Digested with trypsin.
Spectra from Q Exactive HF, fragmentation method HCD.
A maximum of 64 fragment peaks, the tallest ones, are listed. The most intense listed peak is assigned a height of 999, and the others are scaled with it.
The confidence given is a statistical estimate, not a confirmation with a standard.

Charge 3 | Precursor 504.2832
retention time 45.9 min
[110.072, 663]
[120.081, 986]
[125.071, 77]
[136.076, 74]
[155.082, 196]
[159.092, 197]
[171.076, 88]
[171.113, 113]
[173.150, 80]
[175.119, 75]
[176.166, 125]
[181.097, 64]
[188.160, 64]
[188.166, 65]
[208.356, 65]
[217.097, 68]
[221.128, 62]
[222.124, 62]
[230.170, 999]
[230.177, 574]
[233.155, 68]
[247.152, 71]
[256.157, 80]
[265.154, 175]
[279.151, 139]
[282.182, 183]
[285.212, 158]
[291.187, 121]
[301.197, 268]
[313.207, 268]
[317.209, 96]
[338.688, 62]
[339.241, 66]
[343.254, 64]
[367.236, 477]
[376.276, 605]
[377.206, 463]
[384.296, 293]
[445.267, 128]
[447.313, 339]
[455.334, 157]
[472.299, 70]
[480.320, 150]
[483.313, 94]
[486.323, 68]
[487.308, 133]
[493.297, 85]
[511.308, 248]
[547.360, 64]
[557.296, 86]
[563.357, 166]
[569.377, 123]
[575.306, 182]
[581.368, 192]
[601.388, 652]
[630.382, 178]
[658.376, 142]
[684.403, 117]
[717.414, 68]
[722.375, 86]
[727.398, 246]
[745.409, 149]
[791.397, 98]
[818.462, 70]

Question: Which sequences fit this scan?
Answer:
#1 [TMT6plex]-M[Oxidation]PTFSTPGAK[TMT6plex] (0.99)

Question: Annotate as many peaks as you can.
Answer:
Imm-F: 120.08
cleaved tag: 230.17
y4++: 301.20
y1+: 376.28
b1+: 377.21
y2+: 447.31
y3-H2O+: 486.32
y3-NH3+: 487.31
b3-CH4SO+: 511.31
b3-H2O+: 557.30
b3+: 575.31
y4+: 601.39
b4-CH4SO+: 658.38
b4+: 722.38
b5-CH4SO+: 745.41
b5-H2O+: 791.40